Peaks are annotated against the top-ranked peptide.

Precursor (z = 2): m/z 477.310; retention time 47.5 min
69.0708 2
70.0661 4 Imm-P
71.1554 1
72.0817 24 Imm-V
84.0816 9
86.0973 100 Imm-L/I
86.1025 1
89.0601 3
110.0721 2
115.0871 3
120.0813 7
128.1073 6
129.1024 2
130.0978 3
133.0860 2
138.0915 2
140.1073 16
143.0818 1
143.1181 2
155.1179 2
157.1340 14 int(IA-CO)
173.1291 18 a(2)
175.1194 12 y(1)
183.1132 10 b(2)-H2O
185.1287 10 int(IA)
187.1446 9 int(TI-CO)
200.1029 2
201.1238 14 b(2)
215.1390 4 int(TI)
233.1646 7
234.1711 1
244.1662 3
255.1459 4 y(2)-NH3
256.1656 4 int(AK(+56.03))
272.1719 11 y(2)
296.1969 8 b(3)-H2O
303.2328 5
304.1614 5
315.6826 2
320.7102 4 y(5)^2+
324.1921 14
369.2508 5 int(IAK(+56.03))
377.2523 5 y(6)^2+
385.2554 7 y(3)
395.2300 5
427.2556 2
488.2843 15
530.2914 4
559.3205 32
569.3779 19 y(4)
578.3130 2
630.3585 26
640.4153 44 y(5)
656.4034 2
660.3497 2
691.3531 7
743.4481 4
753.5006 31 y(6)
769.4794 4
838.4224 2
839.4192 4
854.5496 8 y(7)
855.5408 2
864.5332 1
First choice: VTIAK(+56.03)IPR
ID confidence: 0.90
Mods: propionylation on K5
Elemental formula: C44H80N12O11
Explained intensity: 63%
Backbone bonds with an ion: 7 of 7
Protein match: Density-regulated protein (DENR, O43583)
Residues: 115-122
Taxon: Homo sapiens
Measured neutral mass: 952.605 Da
Order not fixed by the main ion series: none

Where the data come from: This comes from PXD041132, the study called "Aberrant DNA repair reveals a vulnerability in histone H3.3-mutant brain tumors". Sampled organism(s): Homo sapiens. Sample conditions: strain: U2OS; material: cells (histone gel bands from total extract). Cleaved with trypsin. Setup: Q Exactive HF, HCD.